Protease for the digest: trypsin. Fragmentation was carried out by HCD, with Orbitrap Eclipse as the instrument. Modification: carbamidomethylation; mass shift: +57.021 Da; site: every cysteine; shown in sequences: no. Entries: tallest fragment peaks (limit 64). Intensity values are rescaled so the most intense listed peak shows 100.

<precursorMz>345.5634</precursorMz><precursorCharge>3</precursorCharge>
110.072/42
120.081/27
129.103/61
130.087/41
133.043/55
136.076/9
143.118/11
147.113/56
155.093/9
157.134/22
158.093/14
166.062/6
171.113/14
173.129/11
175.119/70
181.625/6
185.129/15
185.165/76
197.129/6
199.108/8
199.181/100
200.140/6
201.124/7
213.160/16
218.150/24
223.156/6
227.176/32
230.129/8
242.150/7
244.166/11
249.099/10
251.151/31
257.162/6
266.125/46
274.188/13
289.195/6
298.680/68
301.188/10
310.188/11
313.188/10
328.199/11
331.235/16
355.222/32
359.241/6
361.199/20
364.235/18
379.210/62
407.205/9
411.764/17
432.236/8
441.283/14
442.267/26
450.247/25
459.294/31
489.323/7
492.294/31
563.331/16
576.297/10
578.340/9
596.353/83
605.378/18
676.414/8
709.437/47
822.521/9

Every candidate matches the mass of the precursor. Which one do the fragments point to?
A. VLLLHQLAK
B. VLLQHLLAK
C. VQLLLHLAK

Answer: A, VLLLHQLAK.

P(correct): 99%
Peak labels:
  596.353 y5
  185.165 a2
  298.680 y5++
  379.210 int. LHQ
  129.103 y1-H2O
  147.113 y1
  709.437 y6
  110.072 immonium H
  130.087 y1-NH3
  355.222 y6++
  459.294 y4
  492.294 int. LLHQ
  442.267 y4-NH3
  450.247 int. HQLA
  218.150 y2
  364.235 int. LLH
  411.764 y7++
  331.235 y3
  213.160 b2
  441.283 y4-H2O
  313.188 int. QLA
  822.521 y7
  201.124 y2-NH3
  200.140 y2-H2O